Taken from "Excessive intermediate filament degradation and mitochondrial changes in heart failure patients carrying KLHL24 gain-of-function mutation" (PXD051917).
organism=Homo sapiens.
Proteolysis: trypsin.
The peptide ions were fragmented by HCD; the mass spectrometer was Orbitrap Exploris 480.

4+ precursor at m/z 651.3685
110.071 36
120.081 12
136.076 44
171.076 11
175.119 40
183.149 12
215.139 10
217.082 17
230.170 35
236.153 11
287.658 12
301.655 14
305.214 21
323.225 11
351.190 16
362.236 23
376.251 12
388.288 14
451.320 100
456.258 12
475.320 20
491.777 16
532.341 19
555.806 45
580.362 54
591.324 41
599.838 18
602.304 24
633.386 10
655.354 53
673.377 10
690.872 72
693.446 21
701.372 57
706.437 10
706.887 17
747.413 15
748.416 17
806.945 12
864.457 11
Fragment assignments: y1+ +K[+304.2071] (451.320); y2+ +E (580.362); y3+ +L (693.446); b2+ +[+304.2071]-C[+57.0215]H (602.304); b2++ (301.655); b3+ +V (701.372); b3++ (351.190); b5++ +PL (456.258); b6++ +A (491.777); b7++ +Q (555.806); b8++ +A (591.324); b9++ +Q (655.354); b10++ +A (690.872); b11++ +L (747.413); a3+ (673.377); internal-SE (217.082); imm(H) (110.071); whole tag (305.214)
Proposed peptide: [+304.2071]-C[+57.0215]HVPLAQAQALVTSELEK[+304.2071]
Match probability: 0.99
Elemental formula: C102[13C]14H194N26[15N]4O34S; Precursor error: +0.1 ppm; Source protein: Protein FAM136A (FAM136A, Q96C01); Residues: 57-74; Organism: Homo sapiens; Neutral mass: 2601.445 Da; Residues the ladder does not order: C1-H2, P4-L5, V12-E15